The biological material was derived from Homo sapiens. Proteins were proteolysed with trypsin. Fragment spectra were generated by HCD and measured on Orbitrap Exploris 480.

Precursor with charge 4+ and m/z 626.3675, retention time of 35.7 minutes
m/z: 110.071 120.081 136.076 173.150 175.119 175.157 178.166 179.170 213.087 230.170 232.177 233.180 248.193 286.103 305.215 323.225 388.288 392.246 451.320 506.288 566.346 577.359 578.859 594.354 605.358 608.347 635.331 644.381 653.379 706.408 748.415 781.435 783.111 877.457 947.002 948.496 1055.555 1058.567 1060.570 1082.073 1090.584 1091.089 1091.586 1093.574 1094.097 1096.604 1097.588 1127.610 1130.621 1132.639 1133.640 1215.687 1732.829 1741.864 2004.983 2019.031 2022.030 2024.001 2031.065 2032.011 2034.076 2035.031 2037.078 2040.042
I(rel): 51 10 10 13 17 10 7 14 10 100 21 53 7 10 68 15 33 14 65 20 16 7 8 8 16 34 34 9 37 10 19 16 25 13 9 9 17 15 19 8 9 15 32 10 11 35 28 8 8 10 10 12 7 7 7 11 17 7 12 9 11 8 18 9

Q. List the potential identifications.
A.
- (tmtpro)-SK(tmtpro)FEDMAK(tmtpro)SDK(tmtpro), 0.99

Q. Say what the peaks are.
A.
120.081 F immonium
305.215 intact tag
392.246 b1
451.320 y1
566.346 y2
578.859 y5++
608.347 b5++
644.381 y6++
653.379 y3
1215.687 b5

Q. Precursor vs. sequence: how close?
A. By calculation the m/z is 626.3649, which means an error of +4.1 ppm.